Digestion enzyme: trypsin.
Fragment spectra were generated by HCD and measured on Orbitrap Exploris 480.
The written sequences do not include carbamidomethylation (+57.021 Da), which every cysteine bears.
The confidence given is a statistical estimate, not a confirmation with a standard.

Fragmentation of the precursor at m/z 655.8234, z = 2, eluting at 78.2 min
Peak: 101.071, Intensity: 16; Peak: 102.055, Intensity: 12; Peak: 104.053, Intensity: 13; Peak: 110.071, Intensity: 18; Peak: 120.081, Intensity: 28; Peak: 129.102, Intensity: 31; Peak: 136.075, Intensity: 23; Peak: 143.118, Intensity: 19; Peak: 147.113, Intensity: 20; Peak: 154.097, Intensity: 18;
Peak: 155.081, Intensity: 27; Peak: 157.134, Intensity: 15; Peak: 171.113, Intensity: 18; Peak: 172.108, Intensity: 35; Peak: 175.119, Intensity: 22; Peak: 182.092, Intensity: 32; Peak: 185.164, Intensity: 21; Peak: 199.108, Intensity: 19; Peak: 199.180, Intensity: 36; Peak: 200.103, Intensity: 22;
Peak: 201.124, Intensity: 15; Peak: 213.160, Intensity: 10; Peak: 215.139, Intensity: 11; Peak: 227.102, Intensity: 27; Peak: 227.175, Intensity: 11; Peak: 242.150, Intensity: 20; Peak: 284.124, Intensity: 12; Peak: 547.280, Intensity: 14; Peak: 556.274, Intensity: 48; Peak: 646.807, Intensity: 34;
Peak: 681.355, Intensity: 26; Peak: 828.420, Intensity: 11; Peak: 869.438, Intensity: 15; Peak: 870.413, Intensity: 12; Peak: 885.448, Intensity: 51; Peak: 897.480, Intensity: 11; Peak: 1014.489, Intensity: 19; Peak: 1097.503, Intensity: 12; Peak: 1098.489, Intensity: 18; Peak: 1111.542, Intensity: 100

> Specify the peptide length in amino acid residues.
11 amino acid residues.

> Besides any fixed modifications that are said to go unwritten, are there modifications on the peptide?
No, none to report.

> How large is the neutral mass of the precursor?
First m/z − 1.00728, then × 2: 1309.632 Da.

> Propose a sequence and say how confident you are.
#1 QAPEGFYELTR: confident

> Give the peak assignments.
101.071: a1 | 102.055: imm E | 120.081: imm F | 136.075: imm Y | 172.108: a2 | 175.119: y1 | 182.092: b2-H2O | 199.108: internal PE-CO | 200.103: b2 | 215.139: internal LT | 227.102: internal PE | 284.124: internal PEG | 556.274: y9++ | 681.355: y5 | 828.420: y6 | 885.448: y7 | 1014.489: y8 | 1111.542: y9

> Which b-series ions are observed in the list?
b2.

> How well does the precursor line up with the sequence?
Calculated m/z 655.8224 implies an error of +1.5 ppm.

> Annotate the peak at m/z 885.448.
The ion observed at m/z 885.448 is y7. It represents the last 7 residues (GFYELTR), charge 1+.